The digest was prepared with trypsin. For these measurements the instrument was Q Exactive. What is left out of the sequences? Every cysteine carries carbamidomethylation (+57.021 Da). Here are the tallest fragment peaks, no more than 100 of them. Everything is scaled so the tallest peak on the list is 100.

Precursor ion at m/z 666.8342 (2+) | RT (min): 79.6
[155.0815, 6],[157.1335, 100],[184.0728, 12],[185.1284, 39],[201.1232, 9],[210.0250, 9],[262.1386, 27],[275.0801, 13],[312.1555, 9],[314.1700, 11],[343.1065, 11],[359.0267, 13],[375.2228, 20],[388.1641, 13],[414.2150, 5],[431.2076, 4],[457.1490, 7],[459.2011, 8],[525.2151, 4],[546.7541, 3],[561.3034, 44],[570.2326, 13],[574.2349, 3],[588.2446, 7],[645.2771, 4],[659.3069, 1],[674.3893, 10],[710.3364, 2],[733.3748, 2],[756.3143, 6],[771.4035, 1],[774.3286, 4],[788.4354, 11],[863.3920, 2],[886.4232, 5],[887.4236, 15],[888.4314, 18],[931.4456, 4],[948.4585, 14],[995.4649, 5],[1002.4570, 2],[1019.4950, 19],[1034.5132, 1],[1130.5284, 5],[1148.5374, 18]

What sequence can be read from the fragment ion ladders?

The uncharged mass of the precursor at m/z 666.8342 (2+) is 1331.654 Da.

y series, C-terminal end first, starting from the mass of water plus a proton (19.018):
y2 262.1386: +243.1208 = tentatively D + K, or G + W, or R + S, order unknown
y3 375.2228: +113.0842 = L/I
y4 561.3034: +186.0806 = W
y5 674.3893: +113.0859 = L/I
y6 788.4354: +114.0461 = N
y7 948.4585: +160.0231 = C(+57.02)
y8 1019.4950: +71.0365 = A
y9 1148.5374: +129.0424 = E
How far from the last y ion to MH+? 184.12 = tentatively A + L/I, order unknown

b series, N-terminal residue first, counted from a proton (1.007):
b2 185.1284: +184.1211 = tentatively A + L/I, order unknown
b3 314.1700: +129.0416 = E

These singly charged ions give only part of the sequence: (184.1211 Da)EACNLWL(243.1208 Da). Each L may be isoleucine.

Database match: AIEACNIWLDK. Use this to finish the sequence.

Gap 184.1211 -> AI (184.121)
Gap 243.1208 -> DK (243.122)
Peptide mass: 1331.654 Da (calculated).

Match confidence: very high
Assigned peaks:
| m/z | ion |
|---|---|
| 157.1335 | a2 |
| 561.3034 | y4 |
| 185.1284 | b2 |
| 262.1386 | y2 |
| 375.2228 | y3 |
| 1019.4950 | y8 |
| 1148.5374 | y9 |
| 948.4585 | y7 |
| 388.1641 | internal CNI |
| 275.0801 | internal CN |
| 314.1700 | b3 |
| 788.4354 | y6 |
| 674.3893 | y5 |
| 459.2011 | internal ACNI |
| 414.2150 | internal NIW |
| 1130.5284 | y9-18 |
| 771.4035 | y6-17 |